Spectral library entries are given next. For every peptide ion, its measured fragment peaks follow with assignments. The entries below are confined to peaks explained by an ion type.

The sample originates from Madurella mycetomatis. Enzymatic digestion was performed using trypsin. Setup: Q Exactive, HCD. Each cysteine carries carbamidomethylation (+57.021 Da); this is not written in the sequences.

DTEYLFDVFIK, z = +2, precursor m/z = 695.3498
147.113 <24%> = y1+, 189.087 <40%> = a2+, 199.071 <100%> = b2-H2O+, 217.082 <25%> = b2+, 247.144 <13%> = VF internal, 249.159 <20%> = YL-CO internal,
260.196 <30%> = y2+, 277.155 <22%> = YL internal, 328.115 <49%> = b3-H2O+, 346.124 <22%> = b3+, 362.171 <31%> = FDV internal, 376.186 <32%> = LFD internal,
407.267 <28%> = y3+, 506.334 <20%> = y4+
Match confidence: 0.99

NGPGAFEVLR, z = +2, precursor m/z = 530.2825
144.076 <7%> = a2+, 155.081 <22%> = GP internal, 158.092 <8%> = y1-NH3+, 172.072 <4%> = b2+, 175.119 <39%> = y1+, 185.165 <4%> = VL-CO internal,
212.103 <8%> = GPG internal, 213.159 <4%> = VL internal, 226.118 <17%> = PGA internal, 249.123 <5%> = FE-CO internal, 252.097 <11%> = b3-NH3+, 269.124 <5%> = b3+,
271.176 <13%> = y2-NH3+, 277.118 <20%> = FE internal, 288.203 <12%> = y2+, 309.118 <16%> = b4-NH3+, 348.153 <4%> = AFE internal, 370.244 <4%> = y3-NH3+,
376.186 <6%> = FEV internal, 387.272 <20%> = y3+, 405.178 <8%> = GAFE internal, 444.750 <6%> = y8++, 502.229 <5%> = PGAFE internal, 516.314 <22%> = y4+,
663.383 <71%> = y5+, 734.419 <36%> = y6+, 774.419 <4%> = y7-NH3+, 791.440 <100%> = y7+, 888.495 <25%> = y8+, 945.509 <5%> = y9+
Match confidence: 0.99

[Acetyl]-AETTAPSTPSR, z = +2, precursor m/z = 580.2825
155.081 <2%> = TA-H2O internal, 157.097 <3%> = PS-CO internal, 158.092 <2%> = y1-NH3+, 167.081 <8%> = PS-H2O internal, 173.092 <2%> = TA internal, 175.119 <12%> = y1+,
185.092 <20%> = PS internal, 203.103 <3%> = TT internal, 238.119 <2%> = APS-H2O internal, 243.097 <21%> = b2+, 245.124 <2%> = y2-NH3+, 256.129 <3%> = APS internal,
268.129 <7%> = PST-H2O internal, 286.139 <2%> = PST internal, 322.672 <7%> = y6++, 326.134 <17%> = b3-H2O+, 342.177 <20%> = y3-NH3+, 344.146 <3%> = b3+,
359.203 <10%> = y3+, 427.181 <14%> = b4-H2O+, 443.225 <2%> = y4-NH3+, 460.254 <4%> = y4+, 498.219 <3%> = b5-H2O+, 529.273 <2%> = y5-H2O+,
547.285 <10%> = y5+, 626.323 <6%> = y6-H2O+, 627.310 <7%> = y6-NH3+, 644.336 <100%> = y6+, 697.363 <2%> = y7-H2O+, 698.349 <3%> = y7-NH3+,
715.373 <33%> = y7+, 816.421 <21%> = y8+, 917.470 <6%> = y9+
Match confidence: 0.99

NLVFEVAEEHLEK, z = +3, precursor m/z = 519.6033
147.112 <7%> = y1+, 200.139 <100%> = a2+, 228.134 <26%> = b2+, 258.144 <7%> = y2-H2O+, 327.203 <15%> = b3+, 362.181 <9%> = EHL-H2O internal,
376.187 <13%> = VFE internal, 378.140 <6%> = EEH-H2O internal, 380.192 <15%> = EHL internal, 389.238 <13%> = y3+, 396.151 <12%> = EEH internal, 467.189 <16%> = AEEH internal,
509.234 <8%> = EEHL internal, 526.299 <22%> = y4+, 655.342 <17%> = y5+, 784.380 <12%> = y6+, 855.420 <41%> = y7+, 954.486 <22%> = y8+,
1083.540 <13%> = y9+
Match confidence: 0.99